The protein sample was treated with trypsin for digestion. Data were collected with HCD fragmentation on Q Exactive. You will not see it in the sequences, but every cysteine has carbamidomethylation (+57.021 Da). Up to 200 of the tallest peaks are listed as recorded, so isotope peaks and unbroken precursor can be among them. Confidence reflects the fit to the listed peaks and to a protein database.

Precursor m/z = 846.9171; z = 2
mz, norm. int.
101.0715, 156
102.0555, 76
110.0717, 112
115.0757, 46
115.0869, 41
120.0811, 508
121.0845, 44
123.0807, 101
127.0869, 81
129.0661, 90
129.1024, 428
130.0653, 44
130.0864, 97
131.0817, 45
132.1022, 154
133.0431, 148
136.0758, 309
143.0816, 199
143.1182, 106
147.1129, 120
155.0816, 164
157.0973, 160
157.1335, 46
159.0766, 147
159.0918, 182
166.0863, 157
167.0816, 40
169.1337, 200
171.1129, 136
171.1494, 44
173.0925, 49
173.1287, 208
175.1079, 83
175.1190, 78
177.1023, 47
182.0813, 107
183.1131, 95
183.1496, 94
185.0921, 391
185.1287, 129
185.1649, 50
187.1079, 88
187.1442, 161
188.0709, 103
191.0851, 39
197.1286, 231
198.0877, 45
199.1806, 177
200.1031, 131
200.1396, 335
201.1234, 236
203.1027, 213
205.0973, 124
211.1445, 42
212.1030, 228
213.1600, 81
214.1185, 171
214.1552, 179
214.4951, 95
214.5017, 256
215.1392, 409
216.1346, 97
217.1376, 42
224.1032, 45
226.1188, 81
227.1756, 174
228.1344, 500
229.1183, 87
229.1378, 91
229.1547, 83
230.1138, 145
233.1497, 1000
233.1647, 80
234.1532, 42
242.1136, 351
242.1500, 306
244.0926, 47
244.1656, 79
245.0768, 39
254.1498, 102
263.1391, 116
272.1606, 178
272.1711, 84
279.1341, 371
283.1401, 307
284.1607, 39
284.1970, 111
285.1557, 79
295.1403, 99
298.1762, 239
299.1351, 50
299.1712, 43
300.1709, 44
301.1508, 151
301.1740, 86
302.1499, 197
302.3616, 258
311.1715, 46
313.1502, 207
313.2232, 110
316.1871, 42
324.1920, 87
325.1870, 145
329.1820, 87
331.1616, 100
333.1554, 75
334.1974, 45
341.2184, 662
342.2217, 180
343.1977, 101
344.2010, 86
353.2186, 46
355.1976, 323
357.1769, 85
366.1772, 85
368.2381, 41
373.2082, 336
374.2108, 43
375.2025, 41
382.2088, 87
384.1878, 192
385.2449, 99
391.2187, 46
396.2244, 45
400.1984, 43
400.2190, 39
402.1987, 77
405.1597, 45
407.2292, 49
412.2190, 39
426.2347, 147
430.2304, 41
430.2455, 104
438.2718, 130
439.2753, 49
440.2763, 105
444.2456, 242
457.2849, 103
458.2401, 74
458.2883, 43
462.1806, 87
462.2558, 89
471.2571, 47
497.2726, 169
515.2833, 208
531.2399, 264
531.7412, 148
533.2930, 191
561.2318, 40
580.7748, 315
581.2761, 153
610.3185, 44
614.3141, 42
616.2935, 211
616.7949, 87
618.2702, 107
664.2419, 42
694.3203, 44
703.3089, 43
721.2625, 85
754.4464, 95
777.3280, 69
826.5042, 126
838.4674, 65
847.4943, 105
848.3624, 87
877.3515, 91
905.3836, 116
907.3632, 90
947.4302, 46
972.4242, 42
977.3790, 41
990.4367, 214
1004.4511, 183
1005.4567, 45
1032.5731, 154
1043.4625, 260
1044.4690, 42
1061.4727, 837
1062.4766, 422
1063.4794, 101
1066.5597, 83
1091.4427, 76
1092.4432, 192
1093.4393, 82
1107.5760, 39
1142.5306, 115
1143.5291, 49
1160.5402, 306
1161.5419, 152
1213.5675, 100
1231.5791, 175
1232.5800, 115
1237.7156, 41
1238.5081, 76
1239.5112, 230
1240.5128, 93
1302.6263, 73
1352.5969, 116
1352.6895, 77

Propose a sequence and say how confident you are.
GVGPFCGSDLAVAAGTTL
Certainty: 99%

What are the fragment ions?
120.0811 -> imm. F; 121.0845 -> imm. F M+1; 129.1024 -> a2; 132.1022 -> y1; 133.0431 -> imm. C(cam); 157.0973 -> b2; 200.1031 -> internal AAG; 212.1030 -> internal AGT-H2O; 214.1185 -> b3; 215.1392 -> y2-H2O; 230.1138 -> internal AGT; 233.1497 -> y2; 234.1532 -> y2 M+1; 242.1500 -> internal AVA; 254.1498 -> internal VGP; 284.1970 -> internal LAV; 299.1712 -> internal VAAG; 301.1508 -> internal AAGT; 302.1499 -> internal GPF; 311.1715 -> b4; 316.1871 -> y3-H2O; 331.1616 -> internal AGTT; 334.1974 -> y3; 373.2082 -> y4-H2O; 374.2108 -> y4-H2O M+1; 391.2187 -> y4; 405.1597 -> internal PFC; 430.2455 -> a5; 444.2456 -> y5-H2O; 458.2401 -> b5; 462.1806 -> internal GPFC; 462.2558 -> y5; 515.2833 -> y6-H2O; 533.2930 -> y6; 618.2702 -> b6; 664.2419 -> internal PFCGSD; 877.3515 -> b9; 972.4242 -> b10-H2O; 990.4367 -> b10; 1043.4625 -> b11-H2O; 1044.4690 -> b11-H2O M+1; 1061.4727 -> b11; 1062.4766 -> b11 M+1; 1063.4794 -> b11 M+2; 1142.5306 -> b12-H2O; 1143.5291 -> b12-H2O M+1; 1160.5402 -> b12; 1161.5419 -> b12 M+1; 1213.5675 -> b13-H2O; 1231.5791 -> b13; 1232.5800 -> b13 M+1; 1302.6263 -> b14

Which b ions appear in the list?
b2, b3, b4, b5, b6, b9, b10, b11, b12, b13 and b14.

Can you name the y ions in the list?
y1, y2, y3, y4, y5 and y6.

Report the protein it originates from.
Acetyl-CoA C-acetyltransferase (JBJ86_02875, A0AAN5PHP2), residues 27 to 44; the same sequence is also encoded elsewhere (other genes: 3).